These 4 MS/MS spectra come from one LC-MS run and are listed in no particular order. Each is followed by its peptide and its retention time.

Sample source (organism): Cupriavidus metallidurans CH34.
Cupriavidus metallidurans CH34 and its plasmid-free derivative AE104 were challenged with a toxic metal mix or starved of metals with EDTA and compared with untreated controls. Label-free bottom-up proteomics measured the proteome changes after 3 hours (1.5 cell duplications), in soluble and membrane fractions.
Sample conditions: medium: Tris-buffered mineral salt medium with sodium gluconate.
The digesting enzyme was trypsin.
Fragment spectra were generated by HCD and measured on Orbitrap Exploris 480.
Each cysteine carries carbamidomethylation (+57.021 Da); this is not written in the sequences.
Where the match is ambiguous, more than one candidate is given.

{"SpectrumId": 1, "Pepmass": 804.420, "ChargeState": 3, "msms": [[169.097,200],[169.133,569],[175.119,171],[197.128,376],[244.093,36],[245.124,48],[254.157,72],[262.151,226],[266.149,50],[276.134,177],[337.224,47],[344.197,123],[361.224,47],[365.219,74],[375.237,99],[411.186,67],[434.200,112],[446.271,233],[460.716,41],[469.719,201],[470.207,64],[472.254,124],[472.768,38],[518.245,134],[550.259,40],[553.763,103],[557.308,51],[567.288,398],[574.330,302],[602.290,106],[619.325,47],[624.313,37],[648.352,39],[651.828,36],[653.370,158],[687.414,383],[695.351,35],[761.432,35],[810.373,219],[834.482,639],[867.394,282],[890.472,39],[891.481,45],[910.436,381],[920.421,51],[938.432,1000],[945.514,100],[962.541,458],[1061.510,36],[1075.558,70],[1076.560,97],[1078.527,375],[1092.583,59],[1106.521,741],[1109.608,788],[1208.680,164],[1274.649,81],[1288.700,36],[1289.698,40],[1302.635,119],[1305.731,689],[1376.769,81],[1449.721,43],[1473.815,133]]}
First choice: RPPTN[Deamidated]GADGAPAPVFQFLQAISR (very likely)
Matched peaks: 175.119 [y1], 262.151 [y2], 375.237 [y3], 446.271 [y4], 574.330 [y5], 687.414 [y6], 834.482 [y7], 962.541 [y8], 1109.608 [y9], 1208.680 [y10], 1305.731 [y11], 653.370 [y11^2+], 1376.769 [y12], 1473.815 [y13], 567.288 [b5], 624.313 [b6], 695.351 [b7], 810.373 [b8], 867.394 [b9], 434.200 [b9^2+], 938.432 [b10], 469.719 [b10^2+], 518.245 [b11^2+], 1106.521 [b12], 553.763 [b12^2+], 602.290 [b13^2+], 1302.635 [b14], 651.828 [b14^2+], 1449.721 [b15], 1075.558 [b21^2+], 245.124 [y2-17], 557.308 [y5-17], 945.514 [y8-17], 472.768 [y8-18^2+], 1092.583 [y9-17], 1288.700 [y11-17], 550.259 [b5-17], 920.421 [b10-18], 460.716 [b10-18^2+], 910.436 [a10], 1078.527 [a12], 1274.649 [a14], 169.097 [int(AP)], 169.133 [int(PV-28)], 197.128 [int(PV)], 244.093 [int(N[Deamidated]GA)], 266.149 [int(PAP)], 276.134 [int(FQ)], 344.197 [int(PVF)], 365.219 [int(PAPV)], 411.186 [int(PPTN[Deamidated])], 472.254 [int(PVFQ)], 619.325 [int(PVFQF)], 1289.698 [y11-17 M+1]
Elution time: 153.4 minutes

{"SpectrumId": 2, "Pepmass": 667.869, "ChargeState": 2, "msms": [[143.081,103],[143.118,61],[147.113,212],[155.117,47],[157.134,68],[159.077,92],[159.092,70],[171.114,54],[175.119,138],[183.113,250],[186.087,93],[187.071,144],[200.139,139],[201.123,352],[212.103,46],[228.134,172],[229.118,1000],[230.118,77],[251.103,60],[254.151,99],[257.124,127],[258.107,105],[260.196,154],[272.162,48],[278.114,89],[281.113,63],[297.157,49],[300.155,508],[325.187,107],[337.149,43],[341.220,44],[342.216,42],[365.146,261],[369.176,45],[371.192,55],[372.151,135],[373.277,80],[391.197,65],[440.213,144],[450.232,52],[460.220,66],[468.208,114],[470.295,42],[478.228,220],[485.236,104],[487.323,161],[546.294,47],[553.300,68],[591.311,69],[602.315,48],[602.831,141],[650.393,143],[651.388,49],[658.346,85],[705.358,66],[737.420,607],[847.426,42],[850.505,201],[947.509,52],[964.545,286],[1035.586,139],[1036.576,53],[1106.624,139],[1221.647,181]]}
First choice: IDAANISYNLLK (near certain)
Matched peaks: 147.113 [y1], 260.196 [y2], 373.277 [y3], 487.323 [y4], 650.393 [y5], 737.420 [y6], 850.505 [y7], 964.545 [y8], 1035.586 [y9], 1106.624 [y10], 1221.647 [y11], 229.118 [b2], 300.155 [b3], 371.192 [b4], 485.236 [b5], 470.295 [y4-17], 947.509 [y8-17], 602.315 [y11-18^2+], 468.208 [b5-17], 201.123 [a2], 272.162 [a3], 143.081 [int(AA)], 159.077 [int(DA-28)], 186.087 [int(AN)], 187.071 [int(DA)], 200.139 [int(NI-28)], 228.134 [int(NI)], 251.103 [int(SY)], 257.124 [int(AAN)], 258.107 [int(DAA)], 278.114 [int(YN)], 341.220 [int(NLL)], 365.146 [int(SYN)], 372.151 [int(DAAN)], 391.197 [int(YNL)], 478.228 [int(NISY)]
Elution time: 95.7 minutes

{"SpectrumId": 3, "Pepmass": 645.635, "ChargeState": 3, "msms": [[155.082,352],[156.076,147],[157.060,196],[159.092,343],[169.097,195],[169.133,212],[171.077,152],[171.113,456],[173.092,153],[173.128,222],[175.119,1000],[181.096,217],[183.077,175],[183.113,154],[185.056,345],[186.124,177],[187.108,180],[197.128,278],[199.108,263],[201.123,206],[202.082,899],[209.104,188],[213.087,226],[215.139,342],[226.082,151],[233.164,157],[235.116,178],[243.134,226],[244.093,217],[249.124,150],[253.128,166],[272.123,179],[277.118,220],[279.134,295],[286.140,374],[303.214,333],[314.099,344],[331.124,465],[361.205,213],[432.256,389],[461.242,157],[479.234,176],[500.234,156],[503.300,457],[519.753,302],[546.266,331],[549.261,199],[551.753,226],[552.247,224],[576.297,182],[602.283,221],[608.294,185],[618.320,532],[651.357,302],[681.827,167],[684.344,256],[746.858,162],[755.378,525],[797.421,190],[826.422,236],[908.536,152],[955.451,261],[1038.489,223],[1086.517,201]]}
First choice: SNELEFIM[Oxidation]EAHN[Deamidated]GLSAR (near certain)
Matched peaks: 175.119 [y1], 503.300 [y5], 618.320 [y6], 755.378 [y7], 826.422 [y8], 955.451 [y9], 551.753 [y10^2+], 608.294 [y11^2+], 681.827 [y12^2+], 202.082 [b2], 331.124 [b3], 519.753 [y10-64^2+], 576.297 [y11-64^2+], 185.056 [b2-17], 314.099 [b3-17], 286.140 [int(N[Deamidated]GL)]
Elution time: 83.3 minutes

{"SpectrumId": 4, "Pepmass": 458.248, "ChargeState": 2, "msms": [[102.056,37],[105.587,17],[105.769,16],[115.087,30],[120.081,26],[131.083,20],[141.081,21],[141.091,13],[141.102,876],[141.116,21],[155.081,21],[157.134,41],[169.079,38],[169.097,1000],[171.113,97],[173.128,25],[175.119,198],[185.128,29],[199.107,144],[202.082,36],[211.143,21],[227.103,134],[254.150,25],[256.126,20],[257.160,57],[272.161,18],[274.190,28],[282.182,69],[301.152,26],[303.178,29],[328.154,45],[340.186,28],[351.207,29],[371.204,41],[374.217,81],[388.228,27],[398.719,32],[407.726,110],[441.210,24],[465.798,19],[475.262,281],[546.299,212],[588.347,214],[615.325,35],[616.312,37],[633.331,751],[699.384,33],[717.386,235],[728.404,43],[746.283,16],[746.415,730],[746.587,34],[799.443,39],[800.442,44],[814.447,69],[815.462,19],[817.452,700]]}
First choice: TPELTAGAR (near certain)
Matched peaks: 175.119 [y1], 303.178 [y3], 374.217 [y4], 475.262 [y5], 588.347 [y6], 717.386 [y7], 814.447 [y8], 407.726 [y8^2+], 199.107 [b2], 328.154 [b3], 699.384 [y7-18], 398.719 [y8-18^2+], 171.113 [a2], 301.152 [int(TAGA)], 340.186 [int(PEL)], 102.056 [immonium E]
Elution time: 116.3 minutes